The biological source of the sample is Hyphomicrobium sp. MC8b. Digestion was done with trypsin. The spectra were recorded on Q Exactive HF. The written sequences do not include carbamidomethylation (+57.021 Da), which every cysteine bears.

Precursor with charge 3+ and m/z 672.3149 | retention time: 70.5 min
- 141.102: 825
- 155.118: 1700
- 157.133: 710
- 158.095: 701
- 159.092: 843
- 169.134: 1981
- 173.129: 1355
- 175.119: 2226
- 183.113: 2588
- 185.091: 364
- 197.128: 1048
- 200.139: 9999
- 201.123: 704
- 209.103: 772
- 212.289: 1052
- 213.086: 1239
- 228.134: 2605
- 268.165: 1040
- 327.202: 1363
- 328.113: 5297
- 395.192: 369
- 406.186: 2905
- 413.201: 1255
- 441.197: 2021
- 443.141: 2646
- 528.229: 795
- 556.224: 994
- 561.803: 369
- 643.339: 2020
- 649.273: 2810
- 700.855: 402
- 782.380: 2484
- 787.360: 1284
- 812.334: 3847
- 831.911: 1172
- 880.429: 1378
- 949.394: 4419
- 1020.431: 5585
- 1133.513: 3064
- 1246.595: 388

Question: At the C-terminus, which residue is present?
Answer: R, that is, arginine.

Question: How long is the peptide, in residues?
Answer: 18 amino acid residues.

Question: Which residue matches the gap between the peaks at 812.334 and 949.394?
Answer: The observed gap, 137.060, agrees with the residue mass of histidine (H), 137.059.

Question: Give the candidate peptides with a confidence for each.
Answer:
* NLVDPDDIIAHYGADCAR | secure

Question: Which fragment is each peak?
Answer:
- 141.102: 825 n/a
- 155.118: 1700 n/a
- 157.133: 710 n/a
- 158.095: 701 y1-NH3
- 159.092: 843 n/a
- 169.134: 1981 n/a
- 173.129: 1355 n/a
- 175.119: 2226 y1
- 183.113: 2588 n/a
- 185.091: 364 internal DP-CO
- 197.128: 1048 n/a
- 200.139: 9999 a2
- 201.123: 704 n/a
- 209.103: 772 internal AH
- 212.289: 1052 n/a
- 213.086: 1239 internal DP
- 228.134: 2605 b2
- 268.165: 1040 n/a
- 327.202: 1363 b3
- 328.113: 5297 internal DPD
- 395.192: 369 n/a
- 406.186: 2905 y3
- 413.201: 1255 n/a
- 441.197: 2021 internal PDDI
- 443.141: 2646 internal DPDD
- 528.229: 795 n/a
- 556.224: 994 n/a
- 561.803: 369 n/a
- 643.339: 2020 n/a
- 649.273: 2810 y6
- 700.855: 402 n/a
- 782.380: 2484 n/a
- 787.360: 1284 y14 2+
- 812.334: 3847 y7
- 831.911: 1172 n/a
- 880.429: 1378 n/a
- 949.394: 4419 y8
- 1020.431: 5585 y9
- 1133.513: 3064 y10
- 1246.595: 388 y11

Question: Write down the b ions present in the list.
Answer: b2 and b3.

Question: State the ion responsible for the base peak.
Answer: At m/z 200.139 the ion is a2, which denotes the first 2 residues (NL), charge 1+, minus CO.

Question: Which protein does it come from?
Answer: Leucine--tRNA ligase (leuS, A0A1I7NSD5, Hyphomicrobium facile), residues 640 to 657 (shared; other genes: 1).